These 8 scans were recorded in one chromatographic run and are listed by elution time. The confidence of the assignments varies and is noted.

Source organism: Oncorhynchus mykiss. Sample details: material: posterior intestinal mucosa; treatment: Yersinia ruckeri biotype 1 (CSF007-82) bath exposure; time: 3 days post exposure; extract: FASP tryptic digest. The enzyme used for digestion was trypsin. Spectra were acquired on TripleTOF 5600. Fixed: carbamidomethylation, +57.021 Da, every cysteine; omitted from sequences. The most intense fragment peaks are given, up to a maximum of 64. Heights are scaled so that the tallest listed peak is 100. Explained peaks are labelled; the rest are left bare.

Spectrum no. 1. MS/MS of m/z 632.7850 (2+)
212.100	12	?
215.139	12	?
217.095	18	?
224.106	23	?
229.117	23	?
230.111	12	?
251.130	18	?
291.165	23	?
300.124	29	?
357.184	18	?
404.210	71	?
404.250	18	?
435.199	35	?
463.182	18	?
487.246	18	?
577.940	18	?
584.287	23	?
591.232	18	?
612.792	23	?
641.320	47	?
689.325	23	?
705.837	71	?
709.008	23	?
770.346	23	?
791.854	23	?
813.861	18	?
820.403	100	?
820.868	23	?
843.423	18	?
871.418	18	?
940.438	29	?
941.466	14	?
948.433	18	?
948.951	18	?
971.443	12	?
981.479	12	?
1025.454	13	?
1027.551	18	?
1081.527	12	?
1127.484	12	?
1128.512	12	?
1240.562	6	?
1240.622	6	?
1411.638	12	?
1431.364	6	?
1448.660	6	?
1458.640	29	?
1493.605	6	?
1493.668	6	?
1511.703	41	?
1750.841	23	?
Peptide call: unidentified

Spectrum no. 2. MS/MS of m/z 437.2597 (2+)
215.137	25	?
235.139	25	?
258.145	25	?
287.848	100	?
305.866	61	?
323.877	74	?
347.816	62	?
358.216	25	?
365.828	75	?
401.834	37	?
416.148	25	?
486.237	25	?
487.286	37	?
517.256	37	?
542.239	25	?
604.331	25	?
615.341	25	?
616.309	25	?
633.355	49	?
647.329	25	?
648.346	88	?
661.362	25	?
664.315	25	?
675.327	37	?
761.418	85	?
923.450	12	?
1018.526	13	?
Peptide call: no peptide assigned

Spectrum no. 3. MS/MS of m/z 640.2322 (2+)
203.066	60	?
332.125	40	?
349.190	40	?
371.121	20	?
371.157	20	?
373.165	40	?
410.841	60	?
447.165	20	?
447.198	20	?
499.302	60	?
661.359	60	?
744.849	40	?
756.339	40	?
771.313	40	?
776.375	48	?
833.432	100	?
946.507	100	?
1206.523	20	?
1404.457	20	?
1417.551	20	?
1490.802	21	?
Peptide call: not identified

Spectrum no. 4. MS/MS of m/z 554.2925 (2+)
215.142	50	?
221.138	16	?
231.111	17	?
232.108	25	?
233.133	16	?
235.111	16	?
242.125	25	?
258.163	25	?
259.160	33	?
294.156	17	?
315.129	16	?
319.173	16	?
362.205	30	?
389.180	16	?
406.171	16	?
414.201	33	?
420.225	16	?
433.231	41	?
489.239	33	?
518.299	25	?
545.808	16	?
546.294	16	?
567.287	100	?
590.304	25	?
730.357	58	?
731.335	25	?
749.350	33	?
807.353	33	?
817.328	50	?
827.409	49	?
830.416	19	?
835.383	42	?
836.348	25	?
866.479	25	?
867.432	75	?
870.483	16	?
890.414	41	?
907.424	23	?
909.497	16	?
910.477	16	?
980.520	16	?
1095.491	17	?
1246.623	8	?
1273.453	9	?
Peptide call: not identified

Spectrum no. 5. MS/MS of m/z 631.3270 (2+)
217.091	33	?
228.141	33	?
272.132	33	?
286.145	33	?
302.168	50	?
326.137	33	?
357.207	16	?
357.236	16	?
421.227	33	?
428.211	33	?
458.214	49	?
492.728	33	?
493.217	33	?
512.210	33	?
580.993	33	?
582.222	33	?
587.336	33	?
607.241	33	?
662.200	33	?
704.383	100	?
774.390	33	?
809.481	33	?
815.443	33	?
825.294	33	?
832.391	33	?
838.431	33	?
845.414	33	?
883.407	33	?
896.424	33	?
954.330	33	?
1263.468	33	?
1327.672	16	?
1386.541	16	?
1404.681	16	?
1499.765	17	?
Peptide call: unidentified

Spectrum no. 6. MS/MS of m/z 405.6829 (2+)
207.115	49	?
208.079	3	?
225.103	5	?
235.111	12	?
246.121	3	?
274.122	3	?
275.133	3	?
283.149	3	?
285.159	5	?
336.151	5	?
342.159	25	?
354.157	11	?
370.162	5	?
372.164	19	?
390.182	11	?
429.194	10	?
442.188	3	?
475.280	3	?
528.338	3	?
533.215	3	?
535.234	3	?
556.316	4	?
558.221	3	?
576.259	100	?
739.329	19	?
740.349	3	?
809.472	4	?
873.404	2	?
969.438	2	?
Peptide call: no reliable match

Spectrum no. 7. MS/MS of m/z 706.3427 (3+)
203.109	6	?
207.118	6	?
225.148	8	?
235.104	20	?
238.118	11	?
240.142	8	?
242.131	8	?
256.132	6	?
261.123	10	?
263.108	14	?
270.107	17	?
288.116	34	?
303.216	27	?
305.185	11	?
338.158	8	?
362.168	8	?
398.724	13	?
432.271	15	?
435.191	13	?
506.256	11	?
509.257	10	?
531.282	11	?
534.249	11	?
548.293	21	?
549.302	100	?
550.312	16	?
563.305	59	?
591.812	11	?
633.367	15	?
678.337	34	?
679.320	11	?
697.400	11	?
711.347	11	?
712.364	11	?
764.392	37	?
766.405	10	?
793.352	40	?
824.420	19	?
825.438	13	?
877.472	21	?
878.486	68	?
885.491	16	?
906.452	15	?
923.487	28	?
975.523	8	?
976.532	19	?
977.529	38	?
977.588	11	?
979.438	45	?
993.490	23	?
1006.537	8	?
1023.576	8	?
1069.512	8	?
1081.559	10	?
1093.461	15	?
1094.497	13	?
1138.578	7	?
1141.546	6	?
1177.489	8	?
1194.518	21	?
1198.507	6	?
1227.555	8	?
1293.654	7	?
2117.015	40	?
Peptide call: no confident match

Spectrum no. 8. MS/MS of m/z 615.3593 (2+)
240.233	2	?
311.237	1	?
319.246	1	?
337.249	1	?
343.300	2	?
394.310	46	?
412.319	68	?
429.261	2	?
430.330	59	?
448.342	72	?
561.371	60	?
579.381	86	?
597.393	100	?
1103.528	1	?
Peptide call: unassigned